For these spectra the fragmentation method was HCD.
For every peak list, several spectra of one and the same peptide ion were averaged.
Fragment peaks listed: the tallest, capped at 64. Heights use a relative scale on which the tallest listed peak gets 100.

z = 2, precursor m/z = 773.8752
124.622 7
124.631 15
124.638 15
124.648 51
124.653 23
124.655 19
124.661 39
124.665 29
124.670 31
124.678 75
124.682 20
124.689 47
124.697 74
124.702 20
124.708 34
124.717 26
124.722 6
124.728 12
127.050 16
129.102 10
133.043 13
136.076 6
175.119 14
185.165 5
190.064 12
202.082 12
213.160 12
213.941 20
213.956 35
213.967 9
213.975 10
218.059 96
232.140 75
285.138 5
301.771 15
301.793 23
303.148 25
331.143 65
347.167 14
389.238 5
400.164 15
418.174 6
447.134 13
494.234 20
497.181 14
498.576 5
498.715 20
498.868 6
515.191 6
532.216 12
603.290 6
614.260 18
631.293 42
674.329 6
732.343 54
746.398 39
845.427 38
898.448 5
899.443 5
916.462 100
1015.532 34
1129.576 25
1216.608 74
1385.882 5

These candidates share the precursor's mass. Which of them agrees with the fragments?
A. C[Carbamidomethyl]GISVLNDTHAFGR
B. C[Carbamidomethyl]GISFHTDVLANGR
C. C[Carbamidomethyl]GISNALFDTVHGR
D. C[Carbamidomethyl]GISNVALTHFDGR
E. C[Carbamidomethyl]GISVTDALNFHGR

D: C[Carbamidomethyl]GISNVALTHFDGR. Matched b and y ions stand at 7 for A, 8 for B, 9 for C, 15 for D and 7 for E.

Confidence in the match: 99%
Ion assignments:
175.119 y1
232.140 y2
347.167 y3
494.234 y4
732.343 y6
845.427 y7
1015.532 y9
1129.576 y10
1216.608 y11
218.059 b2
331.143 b3
418.174 b4
532.216 b5
631.293 b6
916.462 b9
400.164 b4-H2O
515.191 b5-NH3
614.260 b6-NH3
898.448 b9-H2O
133.043 a1
190.064 a2
303.148 a3
603.290 a6
202.082 internal-SN
285.138 internal-HF
899.443 b9-H2O M+1